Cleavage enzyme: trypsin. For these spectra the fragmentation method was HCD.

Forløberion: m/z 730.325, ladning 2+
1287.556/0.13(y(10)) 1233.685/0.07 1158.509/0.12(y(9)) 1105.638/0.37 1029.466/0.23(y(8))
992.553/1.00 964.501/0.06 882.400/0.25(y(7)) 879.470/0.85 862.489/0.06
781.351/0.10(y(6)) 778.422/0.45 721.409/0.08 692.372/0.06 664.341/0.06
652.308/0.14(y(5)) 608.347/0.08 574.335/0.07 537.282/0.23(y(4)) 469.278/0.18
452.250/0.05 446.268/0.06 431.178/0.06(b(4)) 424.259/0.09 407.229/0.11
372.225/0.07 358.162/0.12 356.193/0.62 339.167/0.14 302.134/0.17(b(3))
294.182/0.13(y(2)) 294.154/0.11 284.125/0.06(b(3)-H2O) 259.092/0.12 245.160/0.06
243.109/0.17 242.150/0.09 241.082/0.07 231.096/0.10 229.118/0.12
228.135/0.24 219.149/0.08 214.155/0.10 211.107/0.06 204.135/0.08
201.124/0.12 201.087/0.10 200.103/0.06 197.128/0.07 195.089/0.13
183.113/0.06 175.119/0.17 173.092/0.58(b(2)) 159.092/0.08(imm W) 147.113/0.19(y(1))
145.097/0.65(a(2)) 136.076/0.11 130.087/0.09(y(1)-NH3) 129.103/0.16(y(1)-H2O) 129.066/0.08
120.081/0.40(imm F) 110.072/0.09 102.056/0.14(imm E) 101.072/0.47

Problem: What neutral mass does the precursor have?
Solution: Neutral mass = 2 × (m/z − 1.00728) = 1458.635 Da.

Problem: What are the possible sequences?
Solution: {"TAEEFTEDGWFK": "99%"}
Apparently also in the isolation window: LNQIITGFQSAIR, charge 2, m/z 730.92; its peaks: y(1) (175.119) | b(2) (228.135) | b(3) (356.193) | b(4) (469.278) | y(5) (574.335) | y(7) (778.422) | y(8) (879.470) | y(9) (992.553) | y(10) (1105.638)